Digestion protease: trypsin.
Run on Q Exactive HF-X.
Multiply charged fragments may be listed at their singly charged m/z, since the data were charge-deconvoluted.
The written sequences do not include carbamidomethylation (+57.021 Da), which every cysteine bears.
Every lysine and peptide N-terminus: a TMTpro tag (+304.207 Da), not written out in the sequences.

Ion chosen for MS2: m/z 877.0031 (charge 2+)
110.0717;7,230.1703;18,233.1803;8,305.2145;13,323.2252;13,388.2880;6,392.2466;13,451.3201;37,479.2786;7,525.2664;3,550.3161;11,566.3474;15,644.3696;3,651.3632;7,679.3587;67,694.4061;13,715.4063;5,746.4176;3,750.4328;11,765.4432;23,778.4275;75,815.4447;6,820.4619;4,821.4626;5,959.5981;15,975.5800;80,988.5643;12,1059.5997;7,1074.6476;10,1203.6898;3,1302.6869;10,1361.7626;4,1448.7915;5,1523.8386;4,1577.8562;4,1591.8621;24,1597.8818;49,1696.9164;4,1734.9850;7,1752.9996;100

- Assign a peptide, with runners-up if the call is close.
  SSAEVPIAQDK, probability 99%

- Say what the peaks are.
  intact tag: 305.2145
b1: 392.2466
y1: 451.3201
b2: 479.2786
internal-PIAQD: 525.2664
b3: 550.3161
y2: 566.3474
a4: 651.3632
b4: 679.3587
y3: 694.4061
a5: 750.4328
y4: 765.4432
b5: 778.4275
y6: 975.5800
b7: 988.5643
b8: 1059.5997
y7: 1074.6476
y8: 1203.6898
b10: 1302.6869
y10: 1361.7626
precursor: 1752.9996